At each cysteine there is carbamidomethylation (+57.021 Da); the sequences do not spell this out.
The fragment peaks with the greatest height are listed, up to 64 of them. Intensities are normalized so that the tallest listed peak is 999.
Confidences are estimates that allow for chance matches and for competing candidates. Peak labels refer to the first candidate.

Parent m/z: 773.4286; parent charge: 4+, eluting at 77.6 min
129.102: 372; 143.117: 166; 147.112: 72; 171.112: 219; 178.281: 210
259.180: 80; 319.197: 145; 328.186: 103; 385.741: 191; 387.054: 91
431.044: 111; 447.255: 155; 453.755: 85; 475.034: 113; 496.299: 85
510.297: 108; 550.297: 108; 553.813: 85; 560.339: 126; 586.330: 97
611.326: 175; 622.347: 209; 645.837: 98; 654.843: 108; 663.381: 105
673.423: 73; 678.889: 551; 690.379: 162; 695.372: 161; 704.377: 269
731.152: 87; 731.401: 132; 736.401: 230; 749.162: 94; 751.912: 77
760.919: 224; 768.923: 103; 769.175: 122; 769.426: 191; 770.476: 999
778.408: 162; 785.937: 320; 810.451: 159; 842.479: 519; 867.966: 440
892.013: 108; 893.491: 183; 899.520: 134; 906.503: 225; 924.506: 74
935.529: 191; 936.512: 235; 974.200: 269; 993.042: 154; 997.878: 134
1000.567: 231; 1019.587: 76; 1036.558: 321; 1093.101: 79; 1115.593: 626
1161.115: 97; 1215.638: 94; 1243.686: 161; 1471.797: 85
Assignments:
mz,ion
770.48,y7
1115.59,y10
678.89,y12 2+
842.48,y15 2+
867.97,b16 2+
129.10,y1-H2O
1036.56,y19 2+
785.94,y14 2+
974.20,y26 3+
704.38,b13 2+
936.51,y25 3+
1000.57,y9
736.40,y13 2+
906.50,b8
760.92,b14 2+
171.11,b2
622.35,y11 2+
935.53,y17 2+
385.74,y7 2+
769.43,parent-NH3 4+ isotope
893.49,y24 3+
611.33,b11 2+
143.12,a2
778.41,b7
1243.69,y11
695.37,b13-H2O 2+
810.45,b15 2+
447.26,y4
993.04,y18 2+
319.20,y3
997.88,y27 3+
899.52,y8
731.40,b20 3+
560.34,y5
769.18,parent-NH3 4+
510.30,b9 2+
550.30,b5
892.01,y16 2+
654.84,b12 2+
663.38,b6
768.92,parent-H2O 4+
328.19,int LVD
645.84,b12-H2O 2+
1161.12,b21 2+
553.81,b10 2+
1471.80,y13
453.76,b8 2+
1093.10,y20 2+
751.91,b14-H2O 2+
1019.59,b9
924.51,b17 2+
673.42,y6
147.11,y1
Interpretation: VAIEHLDKISDSVLVDIKDTEPLIQTAK
Reliability: 99%
PTMs: none | Bonds covered: 26 of 27 | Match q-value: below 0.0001 | Protein match: T-complex protein 1 subunit epsilon (CCT5, P48643) | Species: Homo sapiens

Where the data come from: Taxonomy: Homo sapiens. The digesting enzyme was trypsin. MS instrument: Orbitrap Fusion Lumos | fragmentation: HCD.